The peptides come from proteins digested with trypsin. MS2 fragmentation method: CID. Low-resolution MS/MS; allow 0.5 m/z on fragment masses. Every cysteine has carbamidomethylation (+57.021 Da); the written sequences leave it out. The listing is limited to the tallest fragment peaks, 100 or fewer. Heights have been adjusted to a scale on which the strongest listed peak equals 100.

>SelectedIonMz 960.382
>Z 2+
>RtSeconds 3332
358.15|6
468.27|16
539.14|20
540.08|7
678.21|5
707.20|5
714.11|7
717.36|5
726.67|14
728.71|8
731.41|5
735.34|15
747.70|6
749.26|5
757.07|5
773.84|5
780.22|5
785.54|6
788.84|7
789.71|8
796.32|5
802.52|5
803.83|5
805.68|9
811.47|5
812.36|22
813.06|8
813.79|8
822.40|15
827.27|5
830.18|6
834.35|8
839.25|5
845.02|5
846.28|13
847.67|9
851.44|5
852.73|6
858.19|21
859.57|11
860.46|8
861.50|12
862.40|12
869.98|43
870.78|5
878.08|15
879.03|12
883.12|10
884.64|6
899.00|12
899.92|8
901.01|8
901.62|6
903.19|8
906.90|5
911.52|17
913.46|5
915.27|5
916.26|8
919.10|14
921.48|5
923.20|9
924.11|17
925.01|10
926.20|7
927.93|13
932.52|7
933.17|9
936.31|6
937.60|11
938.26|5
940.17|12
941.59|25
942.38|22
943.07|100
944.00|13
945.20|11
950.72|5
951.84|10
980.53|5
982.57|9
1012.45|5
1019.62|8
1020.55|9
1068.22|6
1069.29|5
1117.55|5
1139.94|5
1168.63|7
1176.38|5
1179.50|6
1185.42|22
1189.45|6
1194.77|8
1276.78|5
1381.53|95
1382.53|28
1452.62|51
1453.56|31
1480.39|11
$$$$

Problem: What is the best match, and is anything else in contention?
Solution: YLYMCDDHSPVAGNDY
Estimated confidence: 99%

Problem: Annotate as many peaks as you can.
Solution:
- 468.27: y4+
- 539.14: y5+
- 540.08: y5+ iso1
- 717.36: y7-H2O+
- 731.41: b5+
- 735.34: y7+
- 812.36: b14++
- 822.40: y8+
- 846.28: b6+
- 869.98: b15++ or y15-H2O++
- 1185.42: b9+
- 1189.45: y11+
- 1381.53: b11+
- 1382.53: b11+ iso1
- 1452.62: b12+
- 1453.56: b12+ iso1

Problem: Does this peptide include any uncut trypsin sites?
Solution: Zero missed sites.

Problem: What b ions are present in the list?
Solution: b5, b6, b9, b11, b12 and b14.